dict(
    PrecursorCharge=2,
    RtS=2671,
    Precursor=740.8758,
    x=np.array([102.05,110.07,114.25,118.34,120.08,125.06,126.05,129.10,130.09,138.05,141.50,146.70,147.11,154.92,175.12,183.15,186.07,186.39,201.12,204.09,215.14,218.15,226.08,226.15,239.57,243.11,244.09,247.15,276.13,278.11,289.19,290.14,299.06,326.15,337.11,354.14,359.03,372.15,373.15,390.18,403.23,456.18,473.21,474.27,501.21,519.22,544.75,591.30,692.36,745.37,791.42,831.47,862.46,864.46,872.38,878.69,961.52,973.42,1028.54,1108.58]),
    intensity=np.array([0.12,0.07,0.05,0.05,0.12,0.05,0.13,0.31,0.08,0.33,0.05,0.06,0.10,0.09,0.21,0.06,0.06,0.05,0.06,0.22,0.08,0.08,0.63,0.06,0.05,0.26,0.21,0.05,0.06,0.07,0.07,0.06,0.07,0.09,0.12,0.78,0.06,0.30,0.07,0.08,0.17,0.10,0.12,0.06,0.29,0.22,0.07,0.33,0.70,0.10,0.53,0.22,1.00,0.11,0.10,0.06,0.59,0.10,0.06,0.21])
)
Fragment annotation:
y9: 862.46
y7: 692.36
b2-H2O: 226.08
y10: 961.52
y8: 791.42
y6: 591.30
y1-H2O: 129.10
b2: 244.09
y11: 1108.58
y4: 403.23
a1: 102.05
immonium F: 120.08
y1: 147.11
y2: 218.15
y1-NH3: 130.09
y3: 289.19
y2-NH3: 201.12
Putative peptide: ENEFVAVTSTNAAK (confidence 0.90)
Formula: C63H101N17O24
Theoretical neutral mass: 1479.7205 Da
Mass error: +11.1 ppm
Intensity explained: 50%
Bond coverage: 11 of 13
Source protein: Dihydropyrimidinase-related protein 4 (DPYSL4, O14531)
Neutral mass: 1479.737 Da

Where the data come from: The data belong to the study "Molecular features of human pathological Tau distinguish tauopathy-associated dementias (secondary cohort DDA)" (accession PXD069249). The biological material was derived from Homo sapiens. Conditions of this sample: material: brain tissue, Brodmann area 39; extract: sarkosyl-insoluble fraction; clinical group: progressive supranuclear palsy. Proteolysis: trypsin. Data were collected with HCD fragmentation on Q Exactive HF.